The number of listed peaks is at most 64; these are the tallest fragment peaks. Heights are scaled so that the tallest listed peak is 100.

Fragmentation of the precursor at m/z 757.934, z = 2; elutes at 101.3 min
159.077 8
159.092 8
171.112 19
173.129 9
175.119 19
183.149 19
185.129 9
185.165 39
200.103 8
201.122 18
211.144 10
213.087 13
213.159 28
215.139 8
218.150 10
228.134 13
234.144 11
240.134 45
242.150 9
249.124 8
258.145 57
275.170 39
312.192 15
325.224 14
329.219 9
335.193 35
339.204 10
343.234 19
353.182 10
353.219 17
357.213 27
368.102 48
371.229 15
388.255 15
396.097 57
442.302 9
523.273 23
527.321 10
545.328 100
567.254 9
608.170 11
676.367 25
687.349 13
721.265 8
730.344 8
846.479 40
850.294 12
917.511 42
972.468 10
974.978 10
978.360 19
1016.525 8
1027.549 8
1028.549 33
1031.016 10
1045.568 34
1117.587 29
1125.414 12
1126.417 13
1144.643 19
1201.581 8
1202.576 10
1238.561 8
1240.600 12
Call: IGSLVQAGLMPITSK
How sure: very strong, 99%
Elemental formula: C67H119N17O20S; Intensity explained: 58%; Bond coverage: 10 of 14; Protein match: RNA-directed DNA polymerase (SPO1047, Q5LUK7)
Identified fragments: b2 171.112 | SL-CO internal 173.129 | PI-CO internal 183.149 | LV-CO internal 185.165 | QA internal 200.103 | SL internal 201.122 | PI internal 211.144 | LV internal 213.159 | IT internal 215.139 | VQ internal 228.134 | y2 234.144 | b3-H2O 240.134 | AGL internal 242.150 | b3 258.145 | PIT internal 312.192 | y3 335.193 | a4 343.234 | b4-H2O 353.219 | GSLV internal 357.213 | b4 371.229 | y5-H2O 527.321 | y5 545.328 | y6 676.367 | y8 846.479 | y9 917.511 | y10-H2O 1027.549 | y10-NH3 1028.549 | y10 1045.568 | y11 1144.643

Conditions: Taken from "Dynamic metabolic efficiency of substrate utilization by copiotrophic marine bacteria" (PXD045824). Organisms in this study: Alteromonas macleodii and Ruegeria pomeroyi DSS-3. Experimental condition: strain: DSS-3; material: cells; medium: acetate. For digestion, trypsin was used. Note that the instrument was Orbitrap Fusion.